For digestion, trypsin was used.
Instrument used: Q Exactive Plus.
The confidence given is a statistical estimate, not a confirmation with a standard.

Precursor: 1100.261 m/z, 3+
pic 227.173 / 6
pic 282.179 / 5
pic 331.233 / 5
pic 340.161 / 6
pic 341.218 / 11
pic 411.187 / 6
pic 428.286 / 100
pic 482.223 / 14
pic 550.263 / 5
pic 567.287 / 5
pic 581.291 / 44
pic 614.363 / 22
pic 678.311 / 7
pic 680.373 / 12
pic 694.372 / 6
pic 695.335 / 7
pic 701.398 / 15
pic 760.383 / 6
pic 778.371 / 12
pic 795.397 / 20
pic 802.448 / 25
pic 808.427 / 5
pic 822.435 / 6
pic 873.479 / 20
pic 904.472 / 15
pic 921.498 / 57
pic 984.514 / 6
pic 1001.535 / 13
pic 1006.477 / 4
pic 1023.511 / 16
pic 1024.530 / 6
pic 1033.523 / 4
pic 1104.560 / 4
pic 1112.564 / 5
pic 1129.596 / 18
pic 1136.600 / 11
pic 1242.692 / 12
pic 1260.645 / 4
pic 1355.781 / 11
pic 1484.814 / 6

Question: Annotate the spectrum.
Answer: y3 +LAK = 331.233, y4 +P = 428.286, y5 +W = 614.363, y6 +S = 701.398, y7 +T = 802.448, y8 +A = 873.479, y9 +Q = 1001.535, y10 +Q = 1129.596, y11 +L = 1242.692, y12 +L = 1355.781, y13 +E = 1484.814, b2 +IL = 227.173, b3 +N = 341.218, b8 = 822.435, b9 +V = 921.498, b12 +PQN = 1260.645, y9-NH3 = 984.514, y10-NH3 = 1112.564, b9-NH3 = 904.472, internal PLA = 282.179, internal PQN = 340.161, internal PPSE = 411.187, internal PPSEA = 482.223, internal PQNLN = 567.287, internal PPSEAV = 581.291, internal PQNLNL = 680.373

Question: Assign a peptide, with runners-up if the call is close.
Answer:
#1 ILNPPSEAVPQNLNLDVELLQQATSWPLAK | 99%

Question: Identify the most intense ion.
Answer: At m/z 428.286: y4, corresponding to the last 4 residues (PLAK), charge 1+.